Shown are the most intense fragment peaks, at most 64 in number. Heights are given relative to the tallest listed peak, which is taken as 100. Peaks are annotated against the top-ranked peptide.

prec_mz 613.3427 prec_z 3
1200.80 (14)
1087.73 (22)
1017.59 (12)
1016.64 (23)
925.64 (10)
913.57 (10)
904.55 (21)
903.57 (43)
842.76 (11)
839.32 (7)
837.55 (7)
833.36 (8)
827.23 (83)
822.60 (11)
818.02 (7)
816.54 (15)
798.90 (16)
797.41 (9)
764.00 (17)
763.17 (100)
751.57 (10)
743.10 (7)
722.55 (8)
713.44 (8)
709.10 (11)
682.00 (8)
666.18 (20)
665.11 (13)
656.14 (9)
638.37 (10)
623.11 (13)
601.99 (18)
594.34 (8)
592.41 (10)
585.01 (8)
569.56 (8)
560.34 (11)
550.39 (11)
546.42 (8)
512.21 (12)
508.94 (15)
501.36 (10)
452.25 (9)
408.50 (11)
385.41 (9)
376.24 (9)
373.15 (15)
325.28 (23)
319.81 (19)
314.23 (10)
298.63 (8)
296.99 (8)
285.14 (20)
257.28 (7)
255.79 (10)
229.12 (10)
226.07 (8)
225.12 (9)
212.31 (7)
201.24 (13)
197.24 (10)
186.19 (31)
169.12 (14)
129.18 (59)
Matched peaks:
y4: 501.36
y7 +GEE: 816.54
y8 +S: 903.57
y9 +L: 1016.64
y9^2+: 508.94
y10 +A: 1087.73
y11 +I: 1200.80
y12^2+ +Q: 665.11
y14^2+ +PV: 763.17
y15^2+ +A: 798.90
y16^2+ +G: 827.23
b2 +GK: 186.19
b4 +GA: 314.23
b6^2+ +PV: 255.79
b7 +Q: 638.37
b7^2+: 319.81
b8 +I: 751.57
b8^2+: 376.24
b9 +A: 822.60
b11^2+ +LS: 512.21
y12-18^2+: 656.14
y16-18^2+: 818.02
y8 M+1: 904.55
y9 M+1: 1017.59
Peptide candidates:
- GKGAPVQIALSGEEKPTR: 99%
Mods: none
Formula: C79H136N24O26
Calculated mass: 1837.0058 Da
Precursor error: +0.3 ppm
Bonds covered: 10 of 17
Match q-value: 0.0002
Measured neutral mass: 1837.006 Da

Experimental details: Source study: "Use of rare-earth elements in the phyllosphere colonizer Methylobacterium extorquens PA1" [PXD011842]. The analysed material came from Methylorubrum extorquens PA1. Sample conditions: strain: PA1; material: bacterial cells. Enzyme used for proteolysis: trypsin. MS2 spectra: HCD, acquired on Orbitrap Fusion. Fragments were measured at unit resolution, so match them within 0.5 m/z.